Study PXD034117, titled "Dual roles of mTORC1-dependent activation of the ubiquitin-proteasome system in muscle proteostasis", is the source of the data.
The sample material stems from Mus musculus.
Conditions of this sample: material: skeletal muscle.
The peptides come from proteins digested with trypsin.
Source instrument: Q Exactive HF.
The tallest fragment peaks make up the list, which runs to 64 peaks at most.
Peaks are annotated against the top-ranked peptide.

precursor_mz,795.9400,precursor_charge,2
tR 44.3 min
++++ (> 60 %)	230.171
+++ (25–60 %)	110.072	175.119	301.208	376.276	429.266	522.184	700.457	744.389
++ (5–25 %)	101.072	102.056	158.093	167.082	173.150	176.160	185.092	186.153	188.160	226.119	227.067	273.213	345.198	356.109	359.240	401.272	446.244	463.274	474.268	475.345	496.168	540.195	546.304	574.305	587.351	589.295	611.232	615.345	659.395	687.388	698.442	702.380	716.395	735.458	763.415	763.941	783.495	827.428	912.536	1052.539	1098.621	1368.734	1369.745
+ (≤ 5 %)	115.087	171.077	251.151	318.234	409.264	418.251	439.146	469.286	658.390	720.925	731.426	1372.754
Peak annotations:
  376.276 y1 +K[+229.1629]
  475.345 y2 +V
  700.457 y4 +PQ
  301.208 b1 +[+229.1629]-A
  429.266 b2 +Q
  615.345 b3 +W
  744.389 b4 +E
  783.495 y5-CH4SO
  912.536 y6-CH4SO
  1098.621 y7-CH4SO
  827.428 b5-CH4SO
  1052.539 b7-CH4SO
  273.213 a1
  401.272 a2
  587.351 a3
  716.395 a4
  763.941 parent-CH4SO++
  101.072 imm. Q
  102.056 imm. E
  230.171 tag ion
Rank 1: [+229.1629]-AQWEM[+15.9949]PQVK[+229.1629]
Conf.: secure
Next best: -
Monoisotopic mass: 1589.8641 Da; Precursor error: +0.8 ppm; Intensity explained: 52%; Protein: Ryanodine receptor 1 (Ryr1, E9PZQ0); Location: 4206-4214; Organism: Mus musculus; Residues the ladder does not order: P6-Q7